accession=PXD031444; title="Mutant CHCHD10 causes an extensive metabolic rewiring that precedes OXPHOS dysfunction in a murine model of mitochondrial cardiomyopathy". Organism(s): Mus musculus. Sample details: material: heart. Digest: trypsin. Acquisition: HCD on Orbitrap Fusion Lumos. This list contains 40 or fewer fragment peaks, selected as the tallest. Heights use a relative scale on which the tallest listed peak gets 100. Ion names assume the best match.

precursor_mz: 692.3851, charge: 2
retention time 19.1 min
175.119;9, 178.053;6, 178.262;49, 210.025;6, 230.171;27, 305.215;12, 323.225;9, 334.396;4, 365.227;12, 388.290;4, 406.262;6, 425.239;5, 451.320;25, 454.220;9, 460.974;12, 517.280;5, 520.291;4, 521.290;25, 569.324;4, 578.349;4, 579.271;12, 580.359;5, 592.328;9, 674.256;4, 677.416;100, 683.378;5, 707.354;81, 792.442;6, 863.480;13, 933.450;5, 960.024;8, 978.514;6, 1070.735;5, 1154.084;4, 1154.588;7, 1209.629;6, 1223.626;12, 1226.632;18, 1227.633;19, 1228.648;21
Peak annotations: 451.320: y1 +K(+304.21); 580.359: y2 +E; 677.416: y3 +P; 792.442: y4 +D; 863.480: y5 +A; 978.514: y6 +D; 406.262: b1 +(+304.21)-T; 521.290: b2 +D; 592.328: b3 +A; 707.354: b4 +D; 933.450: b6 +PE; 683.378: precursor-H2O^2; 305.215: whole tag
Putative peptide: (+304.21)-TDADPEK(+304.21) (0.99)
PTMs: a TMTpro tag on the N-terminus and a TMTpro tag on K7
Calculated monoisotopic mass: 1382.7539 Da
Intensity explained: 51%
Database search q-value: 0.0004
Measured neutral mass: 1382.756 Da
Residues whose order the peaks leave open: none